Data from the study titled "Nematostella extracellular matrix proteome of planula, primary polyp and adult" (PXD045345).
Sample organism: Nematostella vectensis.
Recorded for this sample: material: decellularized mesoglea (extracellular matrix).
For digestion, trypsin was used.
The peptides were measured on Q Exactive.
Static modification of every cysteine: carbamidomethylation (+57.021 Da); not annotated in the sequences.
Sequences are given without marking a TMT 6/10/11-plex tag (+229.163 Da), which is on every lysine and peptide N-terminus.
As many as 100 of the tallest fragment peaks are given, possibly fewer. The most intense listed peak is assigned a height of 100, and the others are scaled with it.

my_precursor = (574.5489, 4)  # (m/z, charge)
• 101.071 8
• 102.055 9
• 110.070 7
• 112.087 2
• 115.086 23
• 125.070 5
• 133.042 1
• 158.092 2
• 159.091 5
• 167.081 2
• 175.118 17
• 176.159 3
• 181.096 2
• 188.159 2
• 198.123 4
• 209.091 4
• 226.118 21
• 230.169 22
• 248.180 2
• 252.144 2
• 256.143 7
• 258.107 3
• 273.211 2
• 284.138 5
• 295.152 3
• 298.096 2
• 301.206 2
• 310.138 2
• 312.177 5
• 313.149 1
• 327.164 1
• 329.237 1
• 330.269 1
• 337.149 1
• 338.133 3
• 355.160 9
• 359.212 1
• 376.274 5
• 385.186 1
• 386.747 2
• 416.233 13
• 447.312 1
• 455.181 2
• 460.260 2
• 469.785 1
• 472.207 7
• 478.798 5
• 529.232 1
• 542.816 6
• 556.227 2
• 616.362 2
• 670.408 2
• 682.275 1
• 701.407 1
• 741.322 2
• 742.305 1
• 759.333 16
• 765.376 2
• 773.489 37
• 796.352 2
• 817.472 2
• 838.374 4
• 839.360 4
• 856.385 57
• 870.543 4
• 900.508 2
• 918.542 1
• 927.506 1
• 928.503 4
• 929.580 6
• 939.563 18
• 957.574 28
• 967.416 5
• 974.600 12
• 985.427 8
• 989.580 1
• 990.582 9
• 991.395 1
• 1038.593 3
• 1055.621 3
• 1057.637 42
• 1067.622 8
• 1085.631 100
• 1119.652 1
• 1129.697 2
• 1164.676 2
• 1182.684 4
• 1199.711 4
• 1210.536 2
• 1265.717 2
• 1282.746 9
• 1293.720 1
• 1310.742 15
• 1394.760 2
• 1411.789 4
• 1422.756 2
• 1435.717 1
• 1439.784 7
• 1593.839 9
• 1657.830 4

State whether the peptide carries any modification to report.
No, none.

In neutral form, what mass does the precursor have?
2294.166 Da. Working: subtract the proton mass 1.00728 from the m/z, then multiply by 4.

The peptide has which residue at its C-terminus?
Arginine, R.

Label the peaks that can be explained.
175.118 (y1+ +R), 312.177 (y2+ +H), 472.207 (y3+ +C), 759.333 (y5+ +WT), 856.385 (y6+ +P), 985.427 (y7+ +E), 1210.536 (y9+ +PQ), 301.206 (b1+ +A), 416.233 (b2+ +D), 773.489 (b3+ +K), 870.543 (b4+ +P), 957.574 (b5+ +S), 1085.631 (b6+ +Q), 1182.684 (b7+ +P), 1310.742 (b8+ +Q), 1439.784 (b9+ +E), 158.092 (y1-NH3+), 295.152 (y2-NH3+), 455.181 (y3-NH3+), 556.227 (y4-NH3+), 741.322 (y5-H2O+), 742.305 (y5-NH3+), 838.374 (y6-H2O+), 839.360 (y6-NH3+), 967.416 (y7-H2O+), 939.563 (b5-H2O+), 1067.622 (b6-H2O+), 1164.676 (b7-H2O+), 1293.720 (b8-NH3+), 1422.756 (b9-NH3+), 273.211 (a1+), 929.580 (a5+), 1057.637 (a6+), 1282.746 (a8+), 1411.789 (a9+), 198.123 (internal QP-CO), 226.118 (internal QP), 256.143 (internal PW-CO), 258.107 (internal QE), 284.138 (internal PW), 298.096 (internal CH), 313.149 (internal PSQ), 337.149 (internal PQE-H2O), 355.160 (internal PQE), 385.186 (internal PWT), 670.408 (internal KPSQ), 682.275 (internal PWTCH), 101.071 (imm(Q)), 102.055 (imm(E)), 110.070 (imm(H)), 112.087 (imm(R-NH3)), 133.042 (imm(C(cam))), 159.091 (imm(W)), 230.169 (tag ion)

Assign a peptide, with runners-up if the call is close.
ADKPSQPQEPWTCHR
Confidence in the match: 0.99
Other possibilities: -

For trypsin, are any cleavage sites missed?
It has none.

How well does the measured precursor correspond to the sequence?
We calculate m/z 574.5481, so the error is +1.4 ppm.